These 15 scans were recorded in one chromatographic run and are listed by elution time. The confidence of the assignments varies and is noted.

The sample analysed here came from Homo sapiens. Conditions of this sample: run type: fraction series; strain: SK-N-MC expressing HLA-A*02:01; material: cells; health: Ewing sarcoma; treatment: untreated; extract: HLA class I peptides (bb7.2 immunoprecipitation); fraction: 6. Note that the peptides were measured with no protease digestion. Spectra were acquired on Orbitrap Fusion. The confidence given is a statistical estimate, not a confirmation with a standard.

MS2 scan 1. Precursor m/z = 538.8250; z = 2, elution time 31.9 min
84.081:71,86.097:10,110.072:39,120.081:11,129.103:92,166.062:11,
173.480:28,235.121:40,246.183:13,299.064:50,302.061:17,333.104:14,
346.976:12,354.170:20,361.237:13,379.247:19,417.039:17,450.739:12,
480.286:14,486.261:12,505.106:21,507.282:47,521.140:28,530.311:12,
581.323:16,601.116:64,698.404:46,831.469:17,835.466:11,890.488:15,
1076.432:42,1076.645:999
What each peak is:
y(2) +KV	246.183
y(6)	698.404
y(7) +H	835.466
b(3) +KLH	379.247
b(7)	831.469
b(8)^2 +K	480.286
b(3)-H2O	361.237
parent-NH3^2	530.311
parent	1076.645
imm. K-NH3	84.081
imm. L/I	86.097
imm. H	110.072
imm. F	120.081
Proposed peptides:
1. KLHPHFAKV - 0.90

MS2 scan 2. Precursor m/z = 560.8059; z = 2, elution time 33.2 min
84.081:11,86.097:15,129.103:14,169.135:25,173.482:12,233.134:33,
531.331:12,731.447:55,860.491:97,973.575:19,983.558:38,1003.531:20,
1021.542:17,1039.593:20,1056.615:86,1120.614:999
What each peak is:
y(4)	531.331
y(6) +SI	731.447
y(7) +E	860.491
y(8) +L	973.575
b(8)	1003.531
a(2)	233.134
parent	1120.614
imm. K-NH3	84.081
imm. L/I	86.097
Proposed peptides:
1. M(ox)LESIRKEV - 0.99

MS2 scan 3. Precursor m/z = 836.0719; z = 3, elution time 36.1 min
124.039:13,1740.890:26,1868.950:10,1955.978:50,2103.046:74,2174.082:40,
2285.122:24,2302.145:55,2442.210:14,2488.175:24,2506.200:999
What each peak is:
y(15)	1740.890
y(16) +Q	1868.950
y(17) +S	1955.978
y(18) +F	2103.046
y(19) +A	2174.082
y(20) +Q	2302.145
y(20)-NH3	2285.122
parent	2506.200
Proposed peptides:
1. GM(ox)QAFSQGLNEQQQQQSPVKKE - 0.90

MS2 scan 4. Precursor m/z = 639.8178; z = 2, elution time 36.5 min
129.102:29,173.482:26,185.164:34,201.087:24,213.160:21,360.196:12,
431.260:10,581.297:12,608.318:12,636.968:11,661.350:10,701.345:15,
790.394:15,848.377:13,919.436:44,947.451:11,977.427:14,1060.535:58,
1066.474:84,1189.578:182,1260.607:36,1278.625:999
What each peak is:
y(6)	661.350
y(7) +E	790.394
y(8) +E	919.436
y(9) +M(ox)	1066.474
b(2) +VL	213.160
b(3) +M(ox)	360.196
b(8)	947.451
b(9) +L	1060.535
b(10) +E	1189.578
y(2)-H2O	201.087
a(2)	185.164
parent	1278.625
Proposed peptides:
1. VLM(ox)EENSKLEA - 0.99

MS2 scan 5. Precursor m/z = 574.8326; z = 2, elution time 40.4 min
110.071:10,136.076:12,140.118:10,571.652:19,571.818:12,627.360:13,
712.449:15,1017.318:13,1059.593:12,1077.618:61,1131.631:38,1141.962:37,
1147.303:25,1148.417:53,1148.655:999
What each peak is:
b(6)	627.360
b(9) +IYR	1059.593
parent	1148.655
imm. Y	136.076
Proposed peptides:
1. RVNVTGIYRA - 0.60

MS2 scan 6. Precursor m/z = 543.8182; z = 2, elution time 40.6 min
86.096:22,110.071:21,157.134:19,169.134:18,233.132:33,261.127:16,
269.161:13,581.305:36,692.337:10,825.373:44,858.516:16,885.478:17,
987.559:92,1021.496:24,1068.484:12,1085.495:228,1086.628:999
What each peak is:
y(7)-NH3	885.478
a(2)	157.134
parent	1086.628
imm. L/I	86.096
Proposed peptides:
1. ALERLTREV - 0.60

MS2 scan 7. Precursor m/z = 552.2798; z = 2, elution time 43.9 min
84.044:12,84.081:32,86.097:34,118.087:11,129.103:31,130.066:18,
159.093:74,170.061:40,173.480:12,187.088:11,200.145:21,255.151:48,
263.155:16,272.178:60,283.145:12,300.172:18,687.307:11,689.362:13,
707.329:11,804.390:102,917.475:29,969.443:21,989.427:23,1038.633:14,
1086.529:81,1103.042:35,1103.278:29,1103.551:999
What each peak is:
y(1) +V	118.087
y(7)	689.362
y(8) +D	804.390
y(9) +L	917.475
b(2) +WL	300.172
b(9)-NH3	969.443
a(2)	272.178
parent	1103.551
imm. K-NH3	84.081
imm. L/I	86.097
imm. W	159.093
Proposed peptides:
1. WLDNNGKSAV - 0.90

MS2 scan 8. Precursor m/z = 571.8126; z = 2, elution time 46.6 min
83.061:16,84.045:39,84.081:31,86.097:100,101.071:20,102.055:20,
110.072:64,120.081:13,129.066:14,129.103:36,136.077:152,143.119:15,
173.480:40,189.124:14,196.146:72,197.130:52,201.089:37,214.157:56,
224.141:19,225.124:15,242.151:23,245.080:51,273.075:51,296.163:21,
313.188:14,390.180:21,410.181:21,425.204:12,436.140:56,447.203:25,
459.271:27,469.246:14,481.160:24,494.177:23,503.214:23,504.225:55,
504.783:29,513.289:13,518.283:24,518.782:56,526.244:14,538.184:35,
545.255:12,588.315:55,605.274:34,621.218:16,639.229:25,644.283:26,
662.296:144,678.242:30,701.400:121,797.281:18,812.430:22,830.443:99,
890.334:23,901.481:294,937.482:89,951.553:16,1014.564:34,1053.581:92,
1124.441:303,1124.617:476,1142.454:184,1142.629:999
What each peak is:
y(2) +VA	189.124
y(4) +RN	459.271
y(5) +E	588.315
y(6) +L	701.400
y(7) +E	830.443
y(8) +A	901.481
y(9) +L	1014.564
b(2) +QL	242.151
b(3) +A	313.188
b(9)	1053.581
y(7)-H2O	812.430
b(2)-H2O	224.141
b(2)-NH3	225.124
b(3)-NH3	296.163
b(4)-NH3	425.204
b(8)-NH3	937.482
b(8)-NH3^2	469.246
b(9)-H2O^2	518.283
b(9)-NH3^2	518.782
a(1)	101.071
a(2)	214.157
parent	1142.629
imm. E-H2O	84.045
imm. L/I	86.097
imm. E	102.055
Proposed peptides:
1. QLAELERNVA - 0.99

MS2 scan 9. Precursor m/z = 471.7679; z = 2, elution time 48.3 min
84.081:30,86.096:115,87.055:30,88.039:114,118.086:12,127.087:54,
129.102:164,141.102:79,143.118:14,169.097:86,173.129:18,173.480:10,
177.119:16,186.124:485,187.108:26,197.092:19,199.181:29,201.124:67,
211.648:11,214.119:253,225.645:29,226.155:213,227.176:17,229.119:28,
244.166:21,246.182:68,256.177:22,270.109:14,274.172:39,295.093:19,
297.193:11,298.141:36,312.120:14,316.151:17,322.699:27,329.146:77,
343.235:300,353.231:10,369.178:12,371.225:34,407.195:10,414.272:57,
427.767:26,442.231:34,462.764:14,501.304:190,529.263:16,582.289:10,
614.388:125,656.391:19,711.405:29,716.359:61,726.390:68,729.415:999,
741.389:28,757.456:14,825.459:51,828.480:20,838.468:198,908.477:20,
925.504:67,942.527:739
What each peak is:
y(1) +V	118.086
y(2) +K	246.182
y(3) +P	343.235
y(4) +A	414.272
y(5) +S	501.304
y(6) +I	614.388
y(7) +D	729.415
y(8) +V	828.480
b(2) +NV	214.119
b(3) +D	329.146
b(4) +I	442.231
b(5) +S	529.263
y(7)-H2O	711.405
b(2)-NH3	197.092
b(3)-NH3	312.120
b(6)-H2O	582.289
a(1)	87.055
a(2)	186.124
parent-H2O^2	462.764
parent	942.527
internal-AP-CO	141.102
internal-AP	169.097
internal-IS-CO	173.129
internal-IS	201.124
internal-PK	226.155
internal-DI	229.119
internal-APK	297.193
internal-DIS-H2O	298.141
internal-DIS	316.151
imm. K-NH3	84.081
imm. L/I	86.096
imm. D	88.039
Proposed peptides:
1. NVDISAPKV - 0.99

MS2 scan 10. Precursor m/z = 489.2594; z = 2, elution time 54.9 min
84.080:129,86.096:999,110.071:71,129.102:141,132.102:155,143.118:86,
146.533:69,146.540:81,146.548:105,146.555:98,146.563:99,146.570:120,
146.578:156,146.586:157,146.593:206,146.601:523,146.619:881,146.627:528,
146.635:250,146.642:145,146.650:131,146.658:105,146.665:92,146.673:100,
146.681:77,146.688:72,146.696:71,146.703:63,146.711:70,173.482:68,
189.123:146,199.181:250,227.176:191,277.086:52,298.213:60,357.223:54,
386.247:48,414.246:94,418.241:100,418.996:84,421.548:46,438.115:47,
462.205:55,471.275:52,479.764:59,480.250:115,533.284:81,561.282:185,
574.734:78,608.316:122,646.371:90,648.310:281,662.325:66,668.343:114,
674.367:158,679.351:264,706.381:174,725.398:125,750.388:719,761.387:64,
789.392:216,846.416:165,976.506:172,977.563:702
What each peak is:
y(1) +L	132.102
y(2) +G	189.123
b(3) +RLS	357.223
b(4) +G	414.246
b(5) +M(ox)	561.282
b(6) +L	674.367
b(7) +D	789.392
b(8) +G	846.416
b(7)-CH4SO	725.398
a(5)	533.284
a(6)	646.371
parent-H2O^2	480.250
imm. L/I	86.096
Proposed peptides:
1. RLSGM(ox)LDGL - 0.99

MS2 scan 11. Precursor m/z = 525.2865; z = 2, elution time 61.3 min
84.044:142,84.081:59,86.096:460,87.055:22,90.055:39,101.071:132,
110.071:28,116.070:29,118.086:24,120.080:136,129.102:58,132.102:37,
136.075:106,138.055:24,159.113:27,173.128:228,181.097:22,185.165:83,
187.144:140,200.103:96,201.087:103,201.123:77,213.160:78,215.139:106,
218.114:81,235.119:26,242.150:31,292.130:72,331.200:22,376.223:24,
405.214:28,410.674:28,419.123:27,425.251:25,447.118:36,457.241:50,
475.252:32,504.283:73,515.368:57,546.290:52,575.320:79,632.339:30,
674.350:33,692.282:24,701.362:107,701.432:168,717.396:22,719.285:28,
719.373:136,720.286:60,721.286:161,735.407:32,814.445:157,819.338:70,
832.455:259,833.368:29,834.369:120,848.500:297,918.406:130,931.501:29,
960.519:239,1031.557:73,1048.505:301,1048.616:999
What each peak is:
y(1) +A	90.055
y(2) +Q	218.114
y(3) +L	331.200
y(5) +GS	475.252
y(6) +A	546.290
y(7) +Q	674.350
b(2) +VL	213.160
b(3) +Y	376.223
b(4) +Q	504.283
b(5) +A	575.320
b(6) +G	632.339
b(7) +S	719.373
b(8) +L	832.455
b(9) +Q	960.519
y(2)-H2O	200.103
y(2)-NH3	201.087
y(5)-H2O	457.241
b(7)-H2O	701.362
b(8)-H2O	814.445
a(2)	185.165
imm. Q-NH3	84.044
imm. L/I	86.096
imm. Q	101.071
imm. Y	136.075
Proposed peptides:
1. VLYQAGSLQA - 0.98
Apparently also in the isolation window: SLFGEVRKL [z=2] - y(1) 132.102, b(2) 201.123, b(4) 405.214, y(4) 515.368, y(6) 701.432, y(7) 848.500

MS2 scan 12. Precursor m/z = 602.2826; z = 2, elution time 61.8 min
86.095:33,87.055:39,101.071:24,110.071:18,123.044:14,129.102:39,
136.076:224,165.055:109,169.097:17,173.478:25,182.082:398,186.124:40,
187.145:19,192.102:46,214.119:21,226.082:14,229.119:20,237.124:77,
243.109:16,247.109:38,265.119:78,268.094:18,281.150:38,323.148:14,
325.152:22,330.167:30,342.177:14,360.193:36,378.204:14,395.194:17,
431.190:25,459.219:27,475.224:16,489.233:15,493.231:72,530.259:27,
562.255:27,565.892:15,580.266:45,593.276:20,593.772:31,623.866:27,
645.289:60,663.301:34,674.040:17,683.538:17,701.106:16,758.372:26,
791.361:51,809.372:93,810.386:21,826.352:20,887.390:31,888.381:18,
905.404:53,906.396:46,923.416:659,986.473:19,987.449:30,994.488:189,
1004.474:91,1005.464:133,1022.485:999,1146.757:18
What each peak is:
y(1) +Y	182.082
y(2) +V	281.150
y(3) +N	395.194
y(7)	826.352
b(2) +YT	265.119
b(3) +L	378.204
b(4) +D	493.231
b(5) +S	580.266
b(7) +TQ	809.372
b(8) +N	923.416
b(9) +V	1022.485
b(2)-H2O	247.109
b(3)-H2O	360.193
b(4)-H2O	475.224
b(5)-H2O	562.255
b(6)-H2O	663.301
b(7)-H2O	791.361
b(8)-H2O	905.404
b(8)-NH3	906.396
b(9)-H2O	1004.474
b(9)-NH3	1005.464
a(2)	237.124
a(9)	994.488
parent-H2O^2	593.276
parent-NH3^2	593.772
internal-NV-CO	186.124
internal-NV	214.119
internal-LD	229.119
internal-QN	243.109
internal-TLD	330.167
internal-QNV	342.177
internal-STQN	431.190
imm. L/I	86.095
imm. N	87.055
imm. Q	101.071
imm. Y	136.076
Proposed peptides:
1. YTLDSTQNVY - 0.99

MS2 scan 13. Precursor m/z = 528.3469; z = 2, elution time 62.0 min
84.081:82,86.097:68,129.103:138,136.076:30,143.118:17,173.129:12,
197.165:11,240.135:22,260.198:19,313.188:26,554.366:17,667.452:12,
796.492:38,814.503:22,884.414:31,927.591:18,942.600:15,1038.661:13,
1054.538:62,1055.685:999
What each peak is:
y(2) +KL	260.198
y(7)	814.503
y(8) +I	927.591
b(5)	554.366
b(6) +L	667.452
b(7) +E	796.492
parent	1055.685
imm. K-NH3	84.081
imm. L/I	86.097
Proposed peptides:
1. KIQAILEKL - 0.90

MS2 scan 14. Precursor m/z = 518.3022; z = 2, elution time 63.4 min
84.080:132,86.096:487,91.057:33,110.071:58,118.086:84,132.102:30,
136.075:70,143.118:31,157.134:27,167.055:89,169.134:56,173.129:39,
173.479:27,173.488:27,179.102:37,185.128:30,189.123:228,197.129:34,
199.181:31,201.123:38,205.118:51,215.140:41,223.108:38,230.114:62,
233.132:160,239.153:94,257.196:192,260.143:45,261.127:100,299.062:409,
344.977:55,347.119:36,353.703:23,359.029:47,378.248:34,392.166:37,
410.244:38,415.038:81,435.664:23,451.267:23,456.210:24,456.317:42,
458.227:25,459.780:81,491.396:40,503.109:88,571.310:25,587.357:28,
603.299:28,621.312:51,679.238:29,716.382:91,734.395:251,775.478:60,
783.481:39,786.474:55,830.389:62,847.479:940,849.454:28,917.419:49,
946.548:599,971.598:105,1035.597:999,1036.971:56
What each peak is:
y(2) +VA	189.123
y(7)	775.478
b(2) +M(ox)I	261.127
b(3) +M	392.166
b(5) +KT	621.312
b(6) +L	734.395
b(7) +I	847.479
b(8) +V	946.548
b(2)-CH4SO	197.129
b(5)-H2O	603.299
b(6)-H2O	716.382
b(7)-CH4SO	783.481
a(2)	233.132
parent	1035.597
internal-TL	215.140
internal-MK	260.143
internal-KTLI	456.317
imm. K-NH3	84.080
imm. L/I	86.096
Proposed peptides:
1. M(ox)IMKTLIVA - 0.99

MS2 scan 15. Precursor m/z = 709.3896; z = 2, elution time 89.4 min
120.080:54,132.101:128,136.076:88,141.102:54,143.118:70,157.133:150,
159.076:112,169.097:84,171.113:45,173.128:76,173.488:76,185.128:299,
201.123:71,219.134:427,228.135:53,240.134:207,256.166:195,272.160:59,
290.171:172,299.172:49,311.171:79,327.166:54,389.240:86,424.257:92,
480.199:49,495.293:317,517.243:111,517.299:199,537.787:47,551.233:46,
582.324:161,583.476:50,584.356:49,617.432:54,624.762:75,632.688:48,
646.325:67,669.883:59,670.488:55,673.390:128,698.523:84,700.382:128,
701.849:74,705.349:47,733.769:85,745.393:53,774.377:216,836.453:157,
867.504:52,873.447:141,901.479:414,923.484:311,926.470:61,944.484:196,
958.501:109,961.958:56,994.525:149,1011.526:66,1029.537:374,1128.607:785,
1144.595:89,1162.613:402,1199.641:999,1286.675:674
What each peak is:
y(1) +L	132.101
y(2) +S	219.134
y(3) +A	290.171
y(4) +V	389.240
y(6) +GA	517.299
y(8) +GV	673.390
y(9) +Y	836.453
y(10) +S	923.484
y(11) +A	994.525
y(13) +PA	1162.613
b(2) +AL	185.128
b(3) +A	256.166
b(5) +PA	424.257
b(6) +A	495.293
b(7) +S	582.324
b(8) +Y	745.393
b(10) +GV	901.479
b(11) +G	958.501
b(12) +A	1029.537
b(13) +V	1128.607
b(14) +A	1199.641
b(15) +S	1286.675
y(2)-H2O	201.123
y(3)-H2O	272.160
y(13)-H2O	1144.595
b(12)-H2O	1011.526
a(2)	157.133
parent-H2O^2	700.382
internal-AP-CO	141.102
internal-AV-CO	143.118
internal-AS	159.076
internal-AP	169.097
internal-AV	171.113
internal-VGA	228.135
internal-APA	240.134
internal-GAVA	299.172
internal-APAA	311.171
internal-PAAS	327.166
imm. Y	136.076
Proposed peptides:
1. ALAPAASYGVGAVASL - 0.99